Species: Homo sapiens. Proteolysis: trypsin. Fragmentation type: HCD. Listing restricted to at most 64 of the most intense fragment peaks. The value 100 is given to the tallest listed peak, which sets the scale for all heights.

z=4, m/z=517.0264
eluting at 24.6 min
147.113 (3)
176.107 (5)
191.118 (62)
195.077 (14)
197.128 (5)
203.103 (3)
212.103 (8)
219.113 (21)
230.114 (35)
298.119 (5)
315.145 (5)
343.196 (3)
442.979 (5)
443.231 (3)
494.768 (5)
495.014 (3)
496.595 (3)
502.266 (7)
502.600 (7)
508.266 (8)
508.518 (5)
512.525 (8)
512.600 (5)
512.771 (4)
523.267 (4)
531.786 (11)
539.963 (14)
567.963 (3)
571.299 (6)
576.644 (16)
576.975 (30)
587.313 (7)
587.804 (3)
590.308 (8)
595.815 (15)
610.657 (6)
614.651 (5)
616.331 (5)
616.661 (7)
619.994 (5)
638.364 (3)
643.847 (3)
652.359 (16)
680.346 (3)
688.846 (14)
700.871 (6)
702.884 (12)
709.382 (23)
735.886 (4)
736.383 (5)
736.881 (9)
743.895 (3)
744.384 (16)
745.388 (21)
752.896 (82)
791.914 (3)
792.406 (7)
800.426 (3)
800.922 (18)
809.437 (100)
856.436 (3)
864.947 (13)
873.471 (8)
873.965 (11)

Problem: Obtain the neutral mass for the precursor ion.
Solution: That works out to 2064.076 Da: (m/z − 1.00728) × 4.

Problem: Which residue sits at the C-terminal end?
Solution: Lysine (K).

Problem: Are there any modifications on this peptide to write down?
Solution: No, nothing to report.

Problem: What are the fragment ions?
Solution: 147.113 is y1 +K; 531.786 is y8 2+; 595.815 is y9 2+ +Q; 652.359 is y10 2+ +L; 709.382 is y11 2+ +N; 752.896 is y12 2+ +S; 502.266 is y12 3+; 809.437 is y13 2+ +L; 539.963 is y13 3+; 873.471 is y14 2+ +Q; 616.331 is y15 3+ +T; 219.113 is b2 +AF; 508.266 is y4-H2O; 643.847 is y10-NH3 2+; 700.871 is y11-NH3 2+; 743.895 is y12-H2O 2+; 744.384 is y12-NH3 2+; 800.426 is y13-H2O 2+; 800.922 is y13-NH3 2+; 864.947 is y14-NH3 2+; 191.118 is a2; 512.525 is parent-H2O 4+; 512.771 is parent-NH3 4+; 212.103 is internal-TQ-H2O; 230.114 is internal-TQ; 343.196 is internal-TQL; 502.600 is y12 3+ M+1; 616.661 is y15 3+ M+1; 873.965 is y14 2+ M+1

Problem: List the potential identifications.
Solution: AFTQLSNLQSHRRQHNK
Probability correct: 99%
Runners-up: n/a